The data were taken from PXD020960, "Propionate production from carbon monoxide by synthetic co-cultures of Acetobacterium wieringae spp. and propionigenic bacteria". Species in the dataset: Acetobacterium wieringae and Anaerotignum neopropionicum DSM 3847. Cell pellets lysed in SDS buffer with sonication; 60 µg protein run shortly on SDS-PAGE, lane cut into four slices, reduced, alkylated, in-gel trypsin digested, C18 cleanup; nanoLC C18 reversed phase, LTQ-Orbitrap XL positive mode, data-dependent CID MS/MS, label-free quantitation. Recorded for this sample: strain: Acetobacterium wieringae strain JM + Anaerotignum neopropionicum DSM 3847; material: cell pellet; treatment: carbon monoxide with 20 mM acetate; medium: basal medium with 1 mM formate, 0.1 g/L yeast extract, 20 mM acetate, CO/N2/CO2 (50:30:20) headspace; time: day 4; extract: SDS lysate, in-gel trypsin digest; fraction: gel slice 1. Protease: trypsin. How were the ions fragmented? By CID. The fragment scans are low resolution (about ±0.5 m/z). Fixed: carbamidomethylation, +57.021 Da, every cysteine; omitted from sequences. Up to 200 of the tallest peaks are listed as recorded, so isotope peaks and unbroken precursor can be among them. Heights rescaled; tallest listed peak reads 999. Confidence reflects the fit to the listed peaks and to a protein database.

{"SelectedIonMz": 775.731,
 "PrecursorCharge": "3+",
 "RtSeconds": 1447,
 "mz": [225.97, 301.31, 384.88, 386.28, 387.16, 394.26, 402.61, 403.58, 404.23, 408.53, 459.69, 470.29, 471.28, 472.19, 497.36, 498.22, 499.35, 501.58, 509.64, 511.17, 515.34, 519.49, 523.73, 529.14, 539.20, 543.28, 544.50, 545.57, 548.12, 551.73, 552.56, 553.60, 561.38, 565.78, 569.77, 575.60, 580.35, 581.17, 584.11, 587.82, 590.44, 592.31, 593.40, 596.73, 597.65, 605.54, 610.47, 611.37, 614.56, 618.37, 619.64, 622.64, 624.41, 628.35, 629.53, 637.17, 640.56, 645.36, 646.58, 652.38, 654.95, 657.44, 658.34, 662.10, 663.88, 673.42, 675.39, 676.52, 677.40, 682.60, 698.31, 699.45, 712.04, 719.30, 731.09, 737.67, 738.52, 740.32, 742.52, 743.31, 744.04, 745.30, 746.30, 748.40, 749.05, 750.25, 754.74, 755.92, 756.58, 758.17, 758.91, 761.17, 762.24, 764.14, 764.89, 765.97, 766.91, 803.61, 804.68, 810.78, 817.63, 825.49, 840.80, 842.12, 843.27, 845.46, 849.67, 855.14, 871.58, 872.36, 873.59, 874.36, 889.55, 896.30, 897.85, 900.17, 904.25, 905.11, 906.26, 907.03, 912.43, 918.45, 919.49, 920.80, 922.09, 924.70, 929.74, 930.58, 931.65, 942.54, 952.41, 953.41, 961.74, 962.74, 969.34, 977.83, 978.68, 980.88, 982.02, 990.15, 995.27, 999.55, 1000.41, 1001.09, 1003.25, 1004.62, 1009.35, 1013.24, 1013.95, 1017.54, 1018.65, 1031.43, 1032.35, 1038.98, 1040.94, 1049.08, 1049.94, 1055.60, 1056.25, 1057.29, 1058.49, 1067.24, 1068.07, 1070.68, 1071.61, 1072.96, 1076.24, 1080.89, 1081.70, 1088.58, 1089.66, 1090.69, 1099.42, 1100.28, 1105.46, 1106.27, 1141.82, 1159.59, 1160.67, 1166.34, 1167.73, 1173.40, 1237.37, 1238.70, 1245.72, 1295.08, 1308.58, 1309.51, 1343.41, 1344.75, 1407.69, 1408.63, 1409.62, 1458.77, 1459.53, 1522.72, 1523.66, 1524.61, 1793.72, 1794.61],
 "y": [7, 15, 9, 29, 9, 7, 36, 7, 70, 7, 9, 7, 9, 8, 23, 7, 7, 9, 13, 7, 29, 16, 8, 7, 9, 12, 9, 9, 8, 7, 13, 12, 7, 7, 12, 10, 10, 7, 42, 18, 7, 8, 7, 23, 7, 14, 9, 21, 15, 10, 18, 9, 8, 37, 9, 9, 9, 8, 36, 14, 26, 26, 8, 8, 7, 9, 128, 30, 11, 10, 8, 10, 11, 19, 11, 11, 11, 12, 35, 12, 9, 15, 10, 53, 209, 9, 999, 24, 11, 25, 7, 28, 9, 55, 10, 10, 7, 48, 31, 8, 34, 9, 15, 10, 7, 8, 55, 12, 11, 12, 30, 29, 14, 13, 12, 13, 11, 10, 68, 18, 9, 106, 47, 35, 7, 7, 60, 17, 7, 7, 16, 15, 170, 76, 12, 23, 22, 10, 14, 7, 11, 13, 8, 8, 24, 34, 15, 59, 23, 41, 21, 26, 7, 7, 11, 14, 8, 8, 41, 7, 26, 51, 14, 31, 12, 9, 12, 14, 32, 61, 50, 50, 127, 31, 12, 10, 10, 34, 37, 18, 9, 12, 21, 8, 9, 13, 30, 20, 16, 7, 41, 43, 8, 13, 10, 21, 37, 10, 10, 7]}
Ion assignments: b18++ 961.74, y7 675.39, y21++ 1099.42, y9 918.45, y4 404.23, y11 1088.58, y19++ 1013.24, y11 isotope 1089.66, y9 isotope 919.49, b13 isotope 1408.63, b13 1407.69, y10 1017.54, b6 628.35, b7 742.52, y12 1159.59, y7 isotope 676.52, b12 1308.58, b5 515.34, y4-H2O 386.28, b12++ 654.95, y10 isotope 1018.65, b6-NH3 611.37, b14 1522.72, b12 isotope 1309.51, y4-H2O isotope 387.16, b6 isotope 629.53
Assignment: KGDTILNM[+15.9949]NYAAVDKGVDGTVK
Confidence: 99%
Could also be: -
Mods: oxidation on M8 | Calculated monoisotopic mass: 2324.1682 Da | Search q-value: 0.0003 | Protein match: Pyruvate:ferredoxin oxidoreductase (nifJ_3, A0A136WEC6) | Residues: 593-614 | Species: Anaerotignum neopropionicum | Precursor neutral mass: 2324.171 Da